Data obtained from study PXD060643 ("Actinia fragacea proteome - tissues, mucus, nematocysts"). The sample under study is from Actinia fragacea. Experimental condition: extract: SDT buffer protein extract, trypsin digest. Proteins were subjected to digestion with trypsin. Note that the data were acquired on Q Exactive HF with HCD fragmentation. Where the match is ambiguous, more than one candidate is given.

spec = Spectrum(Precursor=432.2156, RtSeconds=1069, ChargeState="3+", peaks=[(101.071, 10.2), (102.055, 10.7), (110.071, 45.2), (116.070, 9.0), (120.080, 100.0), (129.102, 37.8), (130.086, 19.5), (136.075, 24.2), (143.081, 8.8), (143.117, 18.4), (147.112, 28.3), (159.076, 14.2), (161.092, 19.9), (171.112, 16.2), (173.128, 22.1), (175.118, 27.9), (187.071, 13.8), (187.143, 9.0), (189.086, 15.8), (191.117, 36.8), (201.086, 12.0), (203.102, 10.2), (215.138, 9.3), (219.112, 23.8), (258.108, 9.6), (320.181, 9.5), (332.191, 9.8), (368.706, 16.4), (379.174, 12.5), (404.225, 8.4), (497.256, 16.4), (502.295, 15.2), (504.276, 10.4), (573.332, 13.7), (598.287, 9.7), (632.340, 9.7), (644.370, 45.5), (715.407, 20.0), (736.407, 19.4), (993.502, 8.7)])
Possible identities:
* VAELGHC(+57.02)PFHK [90%]
Modified residues: carbamidomethylation on C7
Chemical formula: C58H87N17O15S
Calculated mass: 1293.6288 Da
Explained intensity: 37%
Peak labels: {"102.055": "imm E", "110.071": "imm H", "120.080": "imm F", "129.102": "y1-H2O", "130.086": "y1-NH3", "143.117": "a2", "147.112": "y1", "171.112": "b2", "598.287": "y10²⁺"}